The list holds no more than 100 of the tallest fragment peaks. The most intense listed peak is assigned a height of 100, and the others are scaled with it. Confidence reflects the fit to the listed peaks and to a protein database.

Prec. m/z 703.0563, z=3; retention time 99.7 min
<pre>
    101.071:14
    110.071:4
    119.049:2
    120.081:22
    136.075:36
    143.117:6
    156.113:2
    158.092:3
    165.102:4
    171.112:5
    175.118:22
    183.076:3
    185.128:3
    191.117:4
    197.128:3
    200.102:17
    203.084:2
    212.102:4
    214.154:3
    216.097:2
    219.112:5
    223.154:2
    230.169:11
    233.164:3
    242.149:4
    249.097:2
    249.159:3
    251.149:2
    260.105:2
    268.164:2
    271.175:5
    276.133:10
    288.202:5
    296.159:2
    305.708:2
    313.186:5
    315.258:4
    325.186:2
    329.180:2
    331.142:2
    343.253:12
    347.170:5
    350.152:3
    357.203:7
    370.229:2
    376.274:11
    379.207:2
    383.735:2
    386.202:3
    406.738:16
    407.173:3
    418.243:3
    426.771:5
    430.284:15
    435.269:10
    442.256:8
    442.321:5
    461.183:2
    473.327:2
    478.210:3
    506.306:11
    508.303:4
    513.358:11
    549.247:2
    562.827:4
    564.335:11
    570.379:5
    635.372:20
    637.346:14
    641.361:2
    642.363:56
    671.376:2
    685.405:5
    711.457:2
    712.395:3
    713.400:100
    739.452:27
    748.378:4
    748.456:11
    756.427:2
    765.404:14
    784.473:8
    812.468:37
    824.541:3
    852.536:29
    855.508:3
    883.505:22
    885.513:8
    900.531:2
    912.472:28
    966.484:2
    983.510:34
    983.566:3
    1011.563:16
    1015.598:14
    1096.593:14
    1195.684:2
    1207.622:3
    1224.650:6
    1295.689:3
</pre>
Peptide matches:
1. (tmt)-LSPDAVAQLAFQMAFLR | 99%
Theoretical neutral mass: 2106.1499 Da
Precursor error: -1.3 ppm
Explained intensity: 66%
Backbone bonds with an ion: 15 of 16
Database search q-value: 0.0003
From protein: Carnitine O-palmitoyltransferase 2, mitochondrial (Cpt2, P52825)
Precursor neutral mass: 2106.147 Da
Order taken from the database: P3-D4
Labelled peaks:
y1 175.118
y2 288.202
y3 435.269
y4 506.306
y5 637.346
y6 765.404
y7 912.472
y8 983.510
y9 1096.593
y10 1224.650
y11 1295.689
b1 343.253
b2 430.284
b4 642.363
b5 713.400
b6 812.468
b7 883.505
b8 1011.563
b10 1195.684
y1-NH3 158.092
y2-NH3 271.175
y3-NH3 418.243
y6-NH3 748.378
y8-NH3 966.484
y10-NH3 1207.622
a1 315.258
a5 685.405
a6 784.473
a7 855.508
a8 983.566
internal-AV-CO 143.117
internal-AV 171.112
internal-LA 185.128
internal-AF-CO 191.117
internal-AQ 200.102
internal-MA 203.084
internal-QL-CO 214.154
internal-AF 219.112
internal-QL 242.149
internal-QM 260.105
internal-FQ 276.133
internal-AQL 313.186
internal-QMA 331.142
internal-AFQ 347.170
internal-MAF 350.152
internal-FQM 407.173
internal-AFQM 478.210
immonium Q 101.071
immonium F 120.081
whole tag 230.169

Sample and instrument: organism=Mus musculus. Recorded for this sample: strain: C57BL/6J; material: heart left ventricle. Enzyme: trypsin. Fragmentation by HCD; spectra measured on Q Exactive.